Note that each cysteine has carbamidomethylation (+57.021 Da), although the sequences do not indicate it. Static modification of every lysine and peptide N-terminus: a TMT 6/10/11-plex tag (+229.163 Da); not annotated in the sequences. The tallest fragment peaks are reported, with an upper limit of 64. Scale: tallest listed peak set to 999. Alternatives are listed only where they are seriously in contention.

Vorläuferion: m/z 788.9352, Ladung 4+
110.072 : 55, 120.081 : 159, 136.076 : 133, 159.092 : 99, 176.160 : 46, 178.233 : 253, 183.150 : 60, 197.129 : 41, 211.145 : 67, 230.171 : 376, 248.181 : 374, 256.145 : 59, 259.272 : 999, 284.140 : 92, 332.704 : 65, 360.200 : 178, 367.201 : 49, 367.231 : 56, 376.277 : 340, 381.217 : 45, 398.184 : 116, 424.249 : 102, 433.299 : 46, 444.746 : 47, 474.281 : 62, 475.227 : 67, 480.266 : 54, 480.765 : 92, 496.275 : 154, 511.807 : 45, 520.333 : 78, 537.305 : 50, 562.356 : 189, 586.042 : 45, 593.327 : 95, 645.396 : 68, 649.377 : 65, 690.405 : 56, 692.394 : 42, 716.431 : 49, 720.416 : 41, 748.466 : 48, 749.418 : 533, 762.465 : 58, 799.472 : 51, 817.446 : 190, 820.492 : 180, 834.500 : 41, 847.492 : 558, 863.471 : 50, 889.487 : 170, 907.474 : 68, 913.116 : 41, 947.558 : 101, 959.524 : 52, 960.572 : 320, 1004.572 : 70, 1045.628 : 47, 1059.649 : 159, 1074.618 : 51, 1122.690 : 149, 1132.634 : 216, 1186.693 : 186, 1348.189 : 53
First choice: HEPVGVVGQIIPWNFPLLM[+15.9949]AM[+15.9949]WK
Assignment confidence: 0.90
PTMs: oxidation on M19 and oxidation on M21; Mass error: -0.1 ppm; Share of listed intensity explained: 35%; Bonds covered: 10 of 22; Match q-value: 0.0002; Neutral mass: 3151.712 Da
Peak assignments:
m/z 110.072: imm(H)
m/z 120.081: imm(F)
m/z 159.092: imm(W)
m/z 230.171: intact tag
m/z 367.231: b1
m/z 376.277: y1
m/z 398.184: int. PWN
m/z 474.281: b7^2
m/z 496.275: b2
m/z 562.356: y2
m/z 593.327: b3
m/z 645.396: y3-64
m/z 692.394: b4
m/z 716.431: y4-64
m/z 749.418: b5
m/z 863.471: y5-64
m/z 947.558: b7
m/z 1004.572: b8
m/z 1132.634: b9
m/z 1186.693: y8-64

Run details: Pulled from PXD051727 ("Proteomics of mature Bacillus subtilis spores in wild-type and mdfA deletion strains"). The sample derives from Bacillus subtilis PY79. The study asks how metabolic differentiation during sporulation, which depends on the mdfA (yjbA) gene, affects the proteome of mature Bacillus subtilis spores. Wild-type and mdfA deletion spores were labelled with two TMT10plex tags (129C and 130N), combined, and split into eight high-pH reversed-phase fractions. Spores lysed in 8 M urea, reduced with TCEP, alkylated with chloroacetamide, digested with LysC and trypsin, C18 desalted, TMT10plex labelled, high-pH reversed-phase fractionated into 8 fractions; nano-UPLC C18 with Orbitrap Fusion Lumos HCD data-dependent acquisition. Recorded for this sample: strain: PY79; material: mature spores; extract: high pH reversed-phase peptide fraction; fraction: 8. The proteins underwent trypsin digestion.